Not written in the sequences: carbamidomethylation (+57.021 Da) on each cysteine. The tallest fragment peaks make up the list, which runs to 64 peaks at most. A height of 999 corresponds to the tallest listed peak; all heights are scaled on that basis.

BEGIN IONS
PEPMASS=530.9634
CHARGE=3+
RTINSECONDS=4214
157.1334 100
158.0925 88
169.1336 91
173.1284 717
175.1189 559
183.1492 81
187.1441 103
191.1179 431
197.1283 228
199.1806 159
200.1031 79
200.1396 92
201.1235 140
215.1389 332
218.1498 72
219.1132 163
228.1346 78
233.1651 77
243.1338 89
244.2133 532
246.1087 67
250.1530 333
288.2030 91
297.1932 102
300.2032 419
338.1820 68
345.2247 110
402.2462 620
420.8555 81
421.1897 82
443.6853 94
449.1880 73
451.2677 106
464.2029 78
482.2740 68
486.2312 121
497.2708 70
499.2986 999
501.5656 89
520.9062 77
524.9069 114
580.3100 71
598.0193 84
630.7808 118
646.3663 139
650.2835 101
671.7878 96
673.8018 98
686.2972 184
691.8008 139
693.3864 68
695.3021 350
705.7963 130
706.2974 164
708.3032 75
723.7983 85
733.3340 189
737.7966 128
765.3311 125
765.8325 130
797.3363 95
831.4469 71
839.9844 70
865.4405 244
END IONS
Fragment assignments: 158.09 -> y1-NH3 | 175.12 -> y1 | 215.14 -> a2 | 243.13 -> b2 | 338.18 -> y2 | 451.27 -> y3 | 497.27 -> y8++ | 580.31 -> y4 | 693.39 -> y5 | 865.44 -> y7
Likeliest peptide: EIELLKGDLELYR 99%
Formula: C72H119N17O23
Matched intensity: 15%
Bond coverage: 8 of 12
Taxon: Entamoeba histolytica
Stretches of unproven order: E1-I2, E3-L5, G7-D8

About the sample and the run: Organism of origin: Entamoeba histolytica HM-1:IMSS. The sample: strain: HM-1:IMSS; material: trophozoites; genotype: HA-EhRacM overexpression; treatment: DSP crosslinking; medium: BIS medium; extract: anti-HA co-immunoprecipitation eluate. Proteolysis: trypsin. Which instrument? Orbitrap Fusion Lumos.